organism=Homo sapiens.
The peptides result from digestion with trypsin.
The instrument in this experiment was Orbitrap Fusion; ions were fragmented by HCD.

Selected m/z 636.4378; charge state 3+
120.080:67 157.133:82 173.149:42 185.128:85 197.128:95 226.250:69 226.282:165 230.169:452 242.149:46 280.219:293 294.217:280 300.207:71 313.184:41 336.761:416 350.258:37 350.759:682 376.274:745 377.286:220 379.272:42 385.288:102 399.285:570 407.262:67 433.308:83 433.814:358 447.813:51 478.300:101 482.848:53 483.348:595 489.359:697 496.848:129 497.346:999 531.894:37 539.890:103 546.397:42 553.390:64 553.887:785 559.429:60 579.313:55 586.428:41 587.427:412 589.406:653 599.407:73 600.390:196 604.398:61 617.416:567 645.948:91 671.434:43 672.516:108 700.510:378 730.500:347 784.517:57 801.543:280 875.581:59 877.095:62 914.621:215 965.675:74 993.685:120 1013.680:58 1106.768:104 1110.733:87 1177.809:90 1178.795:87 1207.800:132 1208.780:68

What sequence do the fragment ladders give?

Precursor m/z 636.4378, charge 3+, neutral mass 1906.292 Da.

y series read C-terminus first; origin at water plus a proton (19.018):
y1 376.274: +357.256 = K(+229.16)
y2 489.359: +113.085 = L/I
y3 617.416: +128.057 = Q
y4 730.500: +113.084 = L/I
y5 801.543: +71.043 = A
y6 914.621: +113.078 = L/I
y8 1110.733: +196.112 = a gap that fits P + V (order open)
y9 1207.800: +97.067 = P
Taking the last y ion from MH+ leaves 699.50 = a gap that fits K(+229.16) + L/I, after taking off the terminal +229.16 (order open)

b series from the N-terminal end, starting value H+ (1.007):
b1 587.427: +586.420 = K(+229.16) with the terminal +229.16
b2 700.510: +113.083 = L/I
b ion 993.685: +293.175 = a gap that fits H + R (order open)
b ion 1106.768: +113.083 = L/I
b ion 1177.809: +71.041 = A

Together the steps give (tmt)-K(tmt)LP(196.112 Da)LALQLK(tmt), with each open stretch written as its mass. L = Leu or Ile.

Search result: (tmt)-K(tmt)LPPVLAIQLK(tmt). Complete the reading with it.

196.112 Da is PV, whose residues add up to 196.121.
Peptide mass: 1906.295 Da (calculated).

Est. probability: 0.99
Annotated peaks: int. LA-CO 157.133 | int. LA 185.128 | int. PV 197.128 | intact tag 230.169 | int. IQ 242.149 | b1++ 294.217 | int. AIQ 313.184 | b2++ 350.759 | y1 376.274 | b3++ 399.285 | int. LPPV 407.262 | b4++ 447.813 | int. PPVLA 478.300 | y2 489.359 | b5++ 497.346 | b6++ 553.887 | a1 559.429 | b1 587.427 | b7++ 589.406 | y3-H2O 599.407 | y3-NH3 600.390 | y9++ 604.398 | y3 617.416 | b8++ 645.948 | a2 672.516 | b2 700.510 | y4 730.500 | y5-NH3 784.517 | y5 801.543 | y6 914.621 | b5 993.685 | b6 1106.768 | y8 1110.733 | b7 1177.809 | y9 1207.800